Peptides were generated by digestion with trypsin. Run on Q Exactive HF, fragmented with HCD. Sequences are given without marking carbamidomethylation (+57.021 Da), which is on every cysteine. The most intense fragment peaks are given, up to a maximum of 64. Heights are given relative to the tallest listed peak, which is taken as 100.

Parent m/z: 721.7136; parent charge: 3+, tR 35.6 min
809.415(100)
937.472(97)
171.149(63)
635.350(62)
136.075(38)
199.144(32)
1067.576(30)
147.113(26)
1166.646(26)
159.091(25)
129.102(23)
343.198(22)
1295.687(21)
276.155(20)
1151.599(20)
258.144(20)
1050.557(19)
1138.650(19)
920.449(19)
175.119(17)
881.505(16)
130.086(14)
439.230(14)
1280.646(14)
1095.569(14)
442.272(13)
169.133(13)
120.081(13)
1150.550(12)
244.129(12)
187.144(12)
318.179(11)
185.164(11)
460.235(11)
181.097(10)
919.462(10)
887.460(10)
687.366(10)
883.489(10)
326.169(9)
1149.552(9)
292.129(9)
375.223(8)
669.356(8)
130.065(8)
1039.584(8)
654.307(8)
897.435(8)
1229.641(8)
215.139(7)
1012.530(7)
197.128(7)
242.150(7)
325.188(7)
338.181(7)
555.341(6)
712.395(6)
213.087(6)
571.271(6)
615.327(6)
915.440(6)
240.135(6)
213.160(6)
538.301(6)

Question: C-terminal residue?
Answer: That is arginine (R).

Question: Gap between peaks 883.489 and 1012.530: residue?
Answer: Peak-to-peak difference 129.041; matches glutamate (E), residue mass 129.043.

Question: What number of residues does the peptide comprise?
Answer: The peptide is 21 residues long.

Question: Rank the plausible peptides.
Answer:
  VVSGVSTGPVETLQSSPVTYR (prob. 99%)

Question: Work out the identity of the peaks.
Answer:
* 175.119 = y1
* 338.181 = y2
* 439.230 = y3
* 538.301 = y4
* 635.350 = y5
* 318.179 = y5++
* 809.415 = y7
* 937.472 = y8
* 1050.557 = y9
* 1151.599 = y10
* 1280.646 = y11
* 199.144 = b2
* 343.198 = b4
* 687.366 = b8
* 883.489 = b10
* 1012.530 = b11
* 919.462 = y8-H2O
* 920.449 = y8-NH3
* 460.235 = y8-H2O++
* 325.188 = b4-H2O
* 669.356 = b8-H2O
* 1095.569 = b12-H2O
* 171.149 = a2
* 169.133 = int. PV-CO
* 187.144 = int. TL-CO
* 197.128 = int. PV
* 215.139 = int. TL
* 242.150 = int. LQ
* 244.129 = int. VSG
* 326.169 = int. PVE
* 136.075 = imm(Y)

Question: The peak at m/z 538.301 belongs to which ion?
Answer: The ion y4 gives the peak at m/z 538.301; it corresponds to the last 4 residues (VTYR), charge 1+.